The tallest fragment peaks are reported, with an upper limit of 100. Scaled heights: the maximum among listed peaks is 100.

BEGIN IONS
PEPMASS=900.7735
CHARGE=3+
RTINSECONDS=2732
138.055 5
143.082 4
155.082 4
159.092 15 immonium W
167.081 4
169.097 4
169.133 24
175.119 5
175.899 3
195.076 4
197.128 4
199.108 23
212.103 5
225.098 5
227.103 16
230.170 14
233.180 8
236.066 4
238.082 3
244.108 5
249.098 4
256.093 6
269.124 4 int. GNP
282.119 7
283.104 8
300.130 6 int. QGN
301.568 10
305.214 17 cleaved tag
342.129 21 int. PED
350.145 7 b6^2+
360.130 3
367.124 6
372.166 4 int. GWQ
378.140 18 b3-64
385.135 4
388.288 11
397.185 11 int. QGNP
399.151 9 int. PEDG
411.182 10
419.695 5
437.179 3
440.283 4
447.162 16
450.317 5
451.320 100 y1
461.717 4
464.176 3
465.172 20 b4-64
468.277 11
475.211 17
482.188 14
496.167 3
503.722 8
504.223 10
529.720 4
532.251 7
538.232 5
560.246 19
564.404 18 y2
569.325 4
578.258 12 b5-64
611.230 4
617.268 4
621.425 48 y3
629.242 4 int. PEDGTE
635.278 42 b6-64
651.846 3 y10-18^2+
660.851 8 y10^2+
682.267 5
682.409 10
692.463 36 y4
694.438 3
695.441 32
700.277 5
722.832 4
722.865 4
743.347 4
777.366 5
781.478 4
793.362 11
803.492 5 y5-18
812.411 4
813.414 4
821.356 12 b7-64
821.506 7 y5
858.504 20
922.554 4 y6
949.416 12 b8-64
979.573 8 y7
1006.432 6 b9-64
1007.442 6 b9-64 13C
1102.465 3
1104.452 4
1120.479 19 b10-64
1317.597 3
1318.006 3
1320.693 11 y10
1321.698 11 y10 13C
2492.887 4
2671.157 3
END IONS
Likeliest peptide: [Acetyl]-M[Oxidation]DHSLGWQGNPVPEDGTEAGIK[TMTpro]
Reliability: 90%
Not ruled out: n/a
Mods: acetylation on the N-terminus, oxidation on M1 and a TMTpro tag on K22; Chemical formula: C110[13C]7H179N29[15N]2O40S; Intensity explained: 50%; Bonds covered: 9 of 21; Precursor neutral mass: 2699.299 Da; Residues whose order the peaks leave open: M1-G6, W7-V12, P13-D15

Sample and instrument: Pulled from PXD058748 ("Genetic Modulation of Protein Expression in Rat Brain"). Species: Rattus norvegicus. Conditions of this sample: material: whole brain. The digestion used trypsin. Instrument = Orbitrap Fusion; fragmentation = HCD.